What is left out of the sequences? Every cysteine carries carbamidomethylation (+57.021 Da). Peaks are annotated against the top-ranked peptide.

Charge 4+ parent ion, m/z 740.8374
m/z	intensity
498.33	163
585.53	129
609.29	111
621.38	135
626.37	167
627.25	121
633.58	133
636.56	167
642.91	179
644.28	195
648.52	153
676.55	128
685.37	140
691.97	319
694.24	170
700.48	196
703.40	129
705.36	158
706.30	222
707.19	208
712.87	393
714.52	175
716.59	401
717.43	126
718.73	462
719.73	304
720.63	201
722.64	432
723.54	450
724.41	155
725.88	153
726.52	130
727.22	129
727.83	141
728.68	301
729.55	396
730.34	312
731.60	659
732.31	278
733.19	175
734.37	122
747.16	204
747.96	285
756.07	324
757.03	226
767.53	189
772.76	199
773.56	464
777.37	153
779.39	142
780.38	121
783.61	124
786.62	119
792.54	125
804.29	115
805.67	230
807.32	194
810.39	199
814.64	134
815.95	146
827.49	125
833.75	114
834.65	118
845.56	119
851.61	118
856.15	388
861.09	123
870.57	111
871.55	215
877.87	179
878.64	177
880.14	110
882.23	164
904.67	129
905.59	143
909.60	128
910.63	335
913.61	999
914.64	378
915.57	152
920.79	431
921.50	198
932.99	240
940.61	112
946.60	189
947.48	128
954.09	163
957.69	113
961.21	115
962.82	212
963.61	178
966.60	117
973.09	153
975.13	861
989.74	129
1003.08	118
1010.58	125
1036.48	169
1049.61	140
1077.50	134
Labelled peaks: y5 = 716.59, y11++ = 691.97, y12++ = 756.07, y13++ = 805.67, y14++ = 856.15, y15++ = 913.61, y19++ = 1077.50, y19+++ = 718.73, y24+++ = 920.79, b6 = 644.28, b7 = 807.32, b9 = 921.50, b10 = 1036.48, b14++ = 725.88, y5 isotope = 717.43
Best candidate: SLENAEYGGDVDTVQSLAEEHEQFHR
How sure: 99%
Alternatives: nothing close
Molecular formula: C125H186N36O48 | Theoretical neutral mass: 2959.3220 Da | Precursor mass error: -0.5 ppm | Matched intensity: 22% | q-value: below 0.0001 | Neutral mass: 2959.320 Da | Residues whose order the peaks leave open: S1-L2, E3-E6, S16-H21, E22-R26

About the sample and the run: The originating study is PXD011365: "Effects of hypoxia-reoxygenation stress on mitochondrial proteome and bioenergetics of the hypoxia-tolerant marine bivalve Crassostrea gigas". The sample derives from Magallana gigas. Experimental condition: material: gill mitochondria; extract: phosphoprotein-enriched mitochondrial proteins. Digest: trypsin. The fragment scans are low resolution (about ±0.5 m/z).